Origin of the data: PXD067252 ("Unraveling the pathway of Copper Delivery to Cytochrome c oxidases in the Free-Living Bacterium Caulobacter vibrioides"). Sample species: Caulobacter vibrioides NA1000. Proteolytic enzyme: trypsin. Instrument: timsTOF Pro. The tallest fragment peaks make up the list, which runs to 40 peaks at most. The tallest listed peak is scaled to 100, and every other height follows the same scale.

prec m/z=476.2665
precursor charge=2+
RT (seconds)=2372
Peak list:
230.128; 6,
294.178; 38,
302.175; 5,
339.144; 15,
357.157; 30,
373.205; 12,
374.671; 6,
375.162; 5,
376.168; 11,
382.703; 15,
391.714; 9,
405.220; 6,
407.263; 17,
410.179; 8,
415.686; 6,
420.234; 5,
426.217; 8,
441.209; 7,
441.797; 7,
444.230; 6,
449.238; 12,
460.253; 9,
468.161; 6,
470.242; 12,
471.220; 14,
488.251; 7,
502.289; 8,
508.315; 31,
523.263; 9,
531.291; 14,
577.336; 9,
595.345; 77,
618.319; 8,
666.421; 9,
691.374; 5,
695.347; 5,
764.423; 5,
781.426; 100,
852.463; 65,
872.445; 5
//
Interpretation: VAWSTLFK
Certainty: confident, 99%
Modifications: none | Formula: C47H70N10O11 | Error: -4.3 ppm | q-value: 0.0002 | Species: Caulobacter vibrioides | Observed mass: 950.518 Da
Marked peaks: {"y6": 781.426, "y5": 595.345, "y7": 852.463, "y2": 294.178, "y4": 508.315, "y3": 407.263, "y6-NH3^2": 382.703, "int(STLF)": 449.238, "y5-H2O": 577.336, "b4-H2O": 426.217, "int(WSTL)": 488.251, "b4": 444.230}